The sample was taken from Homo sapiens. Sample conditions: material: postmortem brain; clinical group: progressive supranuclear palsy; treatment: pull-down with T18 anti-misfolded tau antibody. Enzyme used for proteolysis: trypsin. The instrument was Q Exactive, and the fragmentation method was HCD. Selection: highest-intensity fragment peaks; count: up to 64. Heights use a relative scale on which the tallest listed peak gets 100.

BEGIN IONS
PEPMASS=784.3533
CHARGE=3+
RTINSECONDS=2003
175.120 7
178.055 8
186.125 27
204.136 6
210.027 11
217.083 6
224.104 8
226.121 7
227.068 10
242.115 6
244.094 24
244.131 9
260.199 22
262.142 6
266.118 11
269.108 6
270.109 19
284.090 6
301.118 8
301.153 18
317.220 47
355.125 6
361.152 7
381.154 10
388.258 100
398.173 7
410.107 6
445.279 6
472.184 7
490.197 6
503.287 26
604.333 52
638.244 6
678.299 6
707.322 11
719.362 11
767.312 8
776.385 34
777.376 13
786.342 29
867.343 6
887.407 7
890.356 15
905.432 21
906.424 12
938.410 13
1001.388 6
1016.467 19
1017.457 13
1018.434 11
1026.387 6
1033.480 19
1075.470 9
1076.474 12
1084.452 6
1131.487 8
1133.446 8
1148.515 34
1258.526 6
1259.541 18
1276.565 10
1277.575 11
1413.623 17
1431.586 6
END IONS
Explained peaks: y2 +LK = 260.20, y3 +G = 317.22, y4 +A = 388.26, y5 +D = 503.29, y6 +T = 604.33, y7 +D = 719.36, y8 +G = 776.39, y9 +E = 905.43, y10 +Q = 1033.48, y11 +D = 1148.52, y12 +Q = 1276.57, y13 +H = 1413.62, y13^2 = 707.32, b1 +[+57.0215]-K = 186.13, b2 +D = 301.15, b8 = 938.41, b9 +H = 1075.47, y9-18 = 887.41, y10-17 = 1016.47, y11-17 = 1131.49, y12-17 = 1259.54, DT internal = 217.08, DQ internal = 244.09, MH internal = 269.11, DQG internal = 301.12, HQD internal = 381.15, y12 isotope = 1277.58
Top candidate: [+57.0215]-KDQGGYTMHQDQEGDTDAGLK (80%); alternatively K[+57.0215]DQGGYTMHQDQEGDTDAGLK (10%)
The peaks do not settle the modification site.
Source protein: Microtubule-associated protein tau (MAPT, P10636); Protein positions: 24-44; Neutral mass: 2350.038 Da